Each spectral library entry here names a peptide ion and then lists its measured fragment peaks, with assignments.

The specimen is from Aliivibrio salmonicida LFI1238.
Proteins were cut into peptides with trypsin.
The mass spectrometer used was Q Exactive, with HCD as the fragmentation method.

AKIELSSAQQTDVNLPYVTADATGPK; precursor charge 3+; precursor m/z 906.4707
187.108 3
200.103 3 int(AQ)
200.139 18 b2
214.118 4 int(VN)
215.139 2 int(IE-CO)
217.082 2 int(TD)
228.134 6 y5-H2O 2+
233.128 22 int(PY-CO)
240.098 3
243.134 5 int(IE)
244.165 5 y2
257.124 3 int(QQ)
261.123 24 int(PY)
295.212 4 b3-H2O
301.187 11 y3
305.182 3
311.171 9
313.223 5 b3
327.129 3 int(QTD-H2O)
329.146 3 int(DVN)
329.181 4
345.140 4 int(QTD)
360.191 9 int(PYV)
374.167 3 int(SSAQ)
399.224 3
402.234 10 y4
410.239 4
414.271 4 a4
430.193 2 int(TDVN)
442.266 6 b4
443.229 3
456.171 3
461.239 3 int(PYVT)
473.200 3 int(QQTD)
473.272 18 y5
501.303 18
512.308 3
555.350 8 b5
560.288 14 y11 2+
588.298 9 y6
636.825 3 b12 2+
642.382 4 b6
647.303 3 int(PYVTAD)
659.335 10 y7
729.421 3 b7
760.383 32 y8
799.922 4 b15 2+
800.448 5 b8
859.452 25 y9
911.560 6
928.510 6 b9
1022.515 18 y10
1039.625 2
1044.495 3
1056.570 4 b10
1101.556 5 y11-H2O
1119.567 100 y11
1157.608 3 b11
1232.651 6 y12
1272.642 8 b12
1346.694 8 y13
1371.714 3 b13
1485.754 4 b14
1598.838 4 b15
Posterior probability: 99%

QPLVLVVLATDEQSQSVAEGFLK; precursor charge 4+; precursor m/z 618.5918
175.119 11
181.061 9
181.097 11
185.128 12 int(LA)
185.165 35 int(LV-CO)
198.087 12 int(QS-H2O)
199.071 13 int(TD-H2O)
200.139 12
201.087 11 int(AE)
209.092 16 b2-NH3
211.144 12 int(PL)
213.160 25 int(LV)
216.097 17 int(QS)
217.082 26 int(TD)
233.165 32 int(FL-CO)
240.098 14 int(EQ-H2O)
245.077 24 int(DE)
258.108 24 int(EQ)
260.197 29 y2
261.159 13 int(FL)
294.181 26
310.212 17 int(PLV)
312.228 11 int(VLV)
328.165 16
334.139 10 int(EGF)
339.202 9 b3
346.124 14 int(TDE)
356.161 9
373.135 13 int(DEQ)
377.181 15
393.249 36
407.265 10 y3
420.260 13 b4-H2O
421.243 51 b4-NH3
423.296 13 int(PLVL)
438.270 9 b4
441.249 25
464.286 43 y4
469.244 17
522.274 30
522.364 16 int(PLVLV)
533.344 24 b5-H2O
534.326 36 b5-NH3
551.355 24 b5
593.329 34 y5
621.433 10 int(PLVLVV)
622.432 11 a6
632.412 39 b6-H2O
633.308 22
633.397 25 b6-NH3
650.422 56 b6
651.316 21
664.366 100 y6
731.480 38 b7-H2O
749.491 45 b7
750.385 25
763.433 32 y7
818.479 10
844.564 12 b8-H2O
850.466 67 y8
961.501 9 y9-NH3
974.568 14
978.528 11 y9
1065.556 24 y10
Posterior probability: 99%

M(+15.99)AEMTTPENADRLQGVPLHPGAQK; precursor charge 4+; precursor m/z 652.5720
183.149 6
185.092 14 int(TT-H2O)
191.085 37 a2
199.108 11 int(TP)
201.087 5 int(AE)
203.102 4 int(TT)
205.100 7
215.085 16
219.080 51 b2
226.118 8 int(PGA)
227.102 9 int(PE)
233.095 14
243.145 4
256.092 8
258.144 6 y2-NH3
261.090 5 int(EM)
266.113 5
275.171 4 y2
284.124 19 b3-CH4SO
314.153 14
316.132 7
319.174 7 y6 2+
326.117 5
330.112 5 b3-H2O
332.163 7
344.127 6
346.208 4 y3
348.122 48 b3
348.203 7 int(PLH)
354.177 16 int(PGAQ)
372.187 9
403.230 9 y4
415.165 6 b4-CH4SO
424.242 18 y8 2+
427.164 5
479.163 5 b4
482.272 8
491.240 10
500.282 100 y5
526.778 6
537.338 5
540.775 7
619.331 5
637.340 16 y6
643.009 19 y18 3+
714.372 4
774.482 12
847.478 48 y8
850.963 14 y16 2+
875.530 23
915.483 10 y17 2+
924.453 4
955.502 6 y18-NH3 2+
964.010 42 y18 2+
974.599 13
981.474 9
1014.534 7 y19 2+
1052.547 7
1065.057 5 y20 2+
1073.667 5
1080.543 15
1082.532 4
1290.680 7
1427.740 13
Posterior probability: 99%

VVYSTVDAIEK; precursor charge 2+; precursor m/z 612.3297
86.097 4 L/I immonium
91.055 1
92.175 1
110.071 3
119.049 1
129.102 5 y1-H2O
130.086 2 y1-NH3
136.076 47 Y immonium
147.113 4 y1
155.118 1
171.149 100 a2
173.128 2 int(TV-CO)
178.086 1
183.113 1 int(TV-H2O)
199.144 38 b2
201.123 1 int(TV)
215.102 1 int(VD)
223.107 7 int(YS-CO)
233.092 2 int(YS-H2O)
235.144 4 int(VY-CO)
240.134 2
243.133 1 int(IE)
251.102 5 int(YS)
258.145 5 y2-H2O
263.139 2 int(VY)
270.144 1
276.155 6 y2
286.139 2 int(VDA)
300.118 1
300.155 2 int(DAI)
316.129 1
316.148 2 int(TVD)
317.186 2
332.160 1
334.139 3
362.207 2 b3
387.186 2 int(TVDA)
389.239 4 y3
413.718 1
438.198 1
456.208 3
460.276 8 y4
474.219 3
482.261 1
569.294 1
575.303 9 y5
601.261 1
619.273 2
637.281 1
674.371 6 y6
775.419 8 y7
862.451 10 y8
1025.513 12 y9
Posterior probability: 99%

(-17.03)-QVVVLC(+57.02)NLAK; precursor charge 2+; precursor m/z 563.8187
79.819 1
79.821 5
84.045 5 a1
84.081 13 K-NH3 immonium
86.097 40 L/I immonium
87.056 5 N immonium
92.174 7
120.081 5
129.102 16 y1-H2O
130.086 14 y1-NH3
131.118 4
133.043 12 C(cam) immonium
147.113 33 y1
155.118 3
171.149 58 int(VV-CO)
183.113 34 a2
185.165 32 int(VL-CO)
187.108 5
199.144 18 int(VV)
200.139 9 y2-H2O
211.108 12 b2
213.159 10 int(VL)
218.150 31 y2
228.134 10 int(NL)
257.095 3
258.054 3
274.121 24 int(LC(+57.02))
275.081 35 int(C(+57.02)N)
282.181 35 a3
297.155 5
299.171 8 int(NLA)
310.176 94 b3
325.150 2
331.233 17 y3
359.700 5 y6 2+
360.170 5
370.154 3
371.138 2
373.190 3 int(VLC(+57.02))
381.249 34 a4
388.164 52 int(LC(+57.02)N)
396.223 3
409.244 31 b4
414.180 4
428.250 6 y4-NH3
442.175 5
445.277 26 y4
459.202 9 int(C(+57.02)NLA)
473.253 8
487.232 3 int(VLC(+57.02)N)
501.249 13 int(LC(+57.02)NL)
522.328 4 b5
544.289 4
555.258 4
572.285 5
572.323 2
588.279 8 y5-NH3
597.407 1
600.316 4
605.307 88 y5
701.363 4 y6-NH3
718.391 100 y6
817.459 33 y7
916.531 3 y8
Posterior probability: 99%